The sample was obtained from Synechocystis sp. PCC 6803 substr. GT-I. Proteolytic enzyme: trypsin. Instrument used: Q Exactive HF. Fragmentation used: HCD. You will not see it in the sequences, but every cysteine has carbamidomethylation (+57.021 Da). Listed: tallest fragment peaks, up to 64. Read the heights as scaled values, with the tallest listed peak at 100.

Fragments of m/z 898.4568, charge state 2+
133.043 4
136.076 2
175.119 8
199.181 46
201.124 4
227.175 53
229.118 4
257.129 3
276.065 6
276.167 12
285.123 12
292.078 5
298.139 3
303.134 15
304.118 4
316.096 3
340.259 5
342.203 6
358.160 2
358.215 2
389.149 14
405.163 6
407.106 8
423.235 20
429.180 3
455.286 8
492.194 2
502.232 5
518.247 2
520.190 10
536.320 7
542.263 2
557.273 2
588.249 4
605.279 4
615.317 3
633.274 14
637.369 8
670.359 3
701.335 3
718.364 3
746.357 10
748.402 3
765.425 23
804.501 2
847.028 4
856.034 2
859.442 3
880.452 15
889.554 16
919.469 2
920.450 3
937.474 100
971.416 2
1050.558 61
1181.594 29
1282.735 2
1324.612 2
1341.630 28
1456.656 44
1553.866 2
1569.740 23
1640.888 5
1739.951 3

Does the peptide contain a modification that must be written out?
No, nothing to report.

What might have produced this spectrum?
LLLDCMLGDQTLFTR
Assignment confidence: 99%

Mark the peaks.
immonium C(cam) 133.043
y1 175.119
a2 199.181
int LD-CO 201.124
b2 227.175
int LD 229.118
int DC 276.065
y2 276.167
int CM 292.078
b3 340.259
int LLD 342.203
int LDC 389.149
int CML 405.163
int DCM 407.106
y3 423.235
b4 455.286
int LLDC 502.232
int LDCM 520.190
y4 536.320
b5 615.317
y5 637.369
a6 718.364
b6 746.357
y6-NH3 748.402
y6 765.425
b7 859.442
y7 880.452
y8-H2O 919.469
y8-NH3 920.450
y8 937.474
y9 1050.558
y10 1181.594
y11-NH3 1324.612
y11 1341.630
y12 1456.656
y13 1569.740

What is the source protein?
Glucose-6-phosphate 1-dehydrogenase (zwf, P73411), residues 441 to 455.

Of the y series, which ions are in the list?
y1, y2, y3, y4, y5, y6, y7, y8, y9, y10, y11, y12 and y13.

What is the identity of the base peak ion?
m/z 937.474 is labelled y8, which refers to the last 8 residues (GDQTLFTR), charge 1+.